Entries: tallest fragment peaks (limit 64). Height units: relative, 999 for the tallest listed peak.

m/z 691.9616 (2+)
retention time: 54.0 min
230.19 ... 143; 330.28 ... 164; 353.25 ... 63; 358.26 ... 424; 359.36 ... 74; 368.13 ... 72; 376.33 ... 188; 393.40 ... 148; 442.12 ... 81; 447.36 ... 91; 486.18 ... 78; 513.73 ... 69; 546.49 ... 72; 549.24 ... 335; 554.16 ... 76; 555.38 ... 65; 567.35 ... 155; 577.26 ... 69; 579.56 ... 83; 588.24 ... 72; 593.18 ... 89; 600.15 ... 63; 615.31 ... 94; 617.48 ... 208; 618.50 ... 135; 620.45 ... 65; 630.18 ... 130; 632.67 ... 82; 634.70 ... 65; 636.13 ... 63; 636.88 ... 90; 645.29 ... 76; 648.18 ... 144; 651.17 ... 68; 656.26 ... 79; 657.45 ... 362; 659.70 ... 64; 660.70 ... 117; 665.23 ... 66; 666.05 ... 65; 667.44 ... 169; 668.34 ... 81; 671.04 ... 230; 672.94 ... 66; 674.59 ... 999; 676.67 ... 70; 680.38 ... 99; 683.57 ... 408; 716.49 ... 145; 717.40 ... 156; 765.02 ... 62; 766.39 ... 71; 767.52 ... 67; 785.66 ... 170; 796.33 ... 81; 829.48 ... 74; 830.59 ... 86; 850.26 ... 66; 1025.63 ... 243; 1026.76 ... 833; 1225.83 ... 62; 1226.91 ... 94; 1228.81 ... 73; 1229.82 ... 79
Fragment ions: 376.33 is y1, 447.36 is y2, 617.48 is y3, 716.49 is y4, 829.48 is y5, 1025.63 is y7, 358.26 is b1, 667.44 is b4, 766.39 is b5, 330.28 is a1, 668.34 is b4 iso1
Candidate: [+229.1629]-QPVIVK[+42.0106]AK[+229.1629]
Reliability: 99%
PTMs: a TMT 6/10/11-plex tag on the N-terminus, acetylation on K6 and a TMT 6/10/11-plex tag on K8 | Theoretical neutral mass: 1381.9063 Da | Error: +1.7 ppm | Intensity explained: 20% | Bonds covered: 6 of 7 | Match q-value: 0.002 | Source protein: Large ribosomal subunit protein uL15 (RPL27A, P46776) | Position in protein: 120-127 | Protein's organism: Homo sapiens | Order not shown by the fragments: P2-V3

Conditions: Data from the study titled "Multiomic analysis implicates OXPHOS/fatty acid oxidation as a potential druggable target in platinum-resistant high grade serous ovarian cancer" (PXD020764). Species sampled: Homo sapiens. Cell lysates digested, acetyl-lysine peptides enriched with an antibody, TMT-10plex labelled with a pooled bridge channel, analysed by LC-MS/MS on an Orbitrap Fusion. Conditions of this sample: material: cells; health: high grade serous ovarian cancer; extract: acetyl-lysine peptide enrichment (acetylome); multiplexed conditions: cell line pairs (platinum-sensitive and resistant), carboplatin 8 h, 24 h or vehicle, plus bridge channel. Protein digestion was performed with trypsin. The mass spectrometer used was Orbitrap Fusion, with CID as the fragmentation method. Fragment m/z values are accurate only to about 0.5.